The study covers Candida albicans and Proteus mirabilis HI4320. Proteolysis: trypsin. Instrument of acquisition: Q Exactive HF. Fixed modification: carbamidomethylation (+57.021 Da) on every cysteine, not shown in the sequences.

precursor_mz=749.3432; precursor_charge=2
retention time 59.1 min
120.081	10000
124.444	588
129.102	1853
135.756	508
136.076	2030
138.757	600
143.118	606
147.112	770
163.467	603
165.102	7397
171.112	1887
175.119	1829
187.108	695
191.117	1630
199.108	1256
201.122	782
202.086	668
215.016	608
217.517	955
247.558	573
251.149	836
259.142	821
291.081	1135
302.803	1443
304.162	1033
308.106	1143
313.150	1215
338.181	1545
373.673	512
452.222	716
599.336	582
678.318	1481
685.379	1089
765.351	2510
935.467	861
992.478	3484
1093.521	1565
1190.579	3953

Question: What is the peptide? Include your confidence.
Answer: FCPTGGISPENYR (99%)

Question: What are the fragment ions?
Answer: y1 175.119, y2 338.181, y3 452.222, y5 678.318, y6 765.351, y8 935.467, y9 992.478, y10 1093.521, y11 1190.579, b2 308.106, internal GI-28 143.118, internal GI 171.112, internal PT 199.108, internal IS 201.122, internal PTGG 313.150, Imm-F 120.081, Imm-Y 136.076

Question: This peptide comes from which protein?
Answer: 2-dehydro-3-deoxy-phosphogluconate aldolase (eda, B4EYS5, Proteus mirabilis), residues 158 to 170.

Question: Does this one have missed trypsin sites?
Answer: Zero.